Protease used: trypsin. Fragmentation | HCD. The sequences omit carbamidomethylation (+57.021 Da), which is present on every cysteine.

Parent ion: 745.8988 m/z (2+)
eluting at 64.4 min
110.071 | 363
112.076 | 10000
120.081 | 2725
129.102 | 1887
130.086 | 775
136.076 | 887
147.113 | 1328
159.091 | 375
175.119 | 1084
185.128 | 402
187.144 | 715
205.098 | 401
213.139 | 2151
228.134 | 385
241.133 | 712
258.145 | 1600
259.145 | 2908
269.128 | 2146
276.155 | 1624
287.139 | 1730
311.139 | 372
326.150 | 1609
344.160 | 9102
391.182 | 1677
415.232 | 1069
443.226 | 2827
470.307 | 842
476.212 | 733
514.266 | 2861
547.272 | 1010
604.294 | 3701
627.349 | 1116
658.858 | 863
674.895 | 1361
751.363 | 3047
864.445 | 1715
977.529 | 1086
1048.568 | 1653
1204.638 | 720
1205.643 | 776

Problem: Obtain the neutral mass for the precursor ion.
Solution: 1489.783 Da = 2 × (m/z − 1.00728).

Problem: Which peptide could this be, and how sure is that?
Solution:
- (+42.01)-PFGVALLFGGVDEK | 0.99

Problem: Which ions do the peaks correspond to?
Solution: 112.076 is a1+, 120.081 is F immonium, 129.102 is y1-H2O+, 130.086 is y1-NH3+, 147.113 is y1+, 185.128 is internal AL, 205.098 is internal FG, 228.134 is internal GVA, 258.145 is y2-H2O+, 259.145 is a2+, 269.128 is b2-H2O+, 276.155 is y2+, 287.139 is b2+, 326.150 is b3-H2O+, 344.160 is b3+, 391.182 is y3+, 415.232 is a4+, 443.226 is b4+, 514.266 is b5+, 547.272 is y5+, 604.294 is y6+, 627.349 is b6+, 751.363 is y7+, 864.445 is y8+, 977.529 is y9+, 1048.568 is y10+

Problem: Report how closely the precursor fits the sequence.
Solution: Using the theoretical m/z of 745.8981, one obtains an error of +0.9 ppm.

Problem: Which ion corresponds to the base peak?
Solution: You are looking at a1+ at m/z 112.076, which corresponds to the first residue (P), charge 1+, minus CO.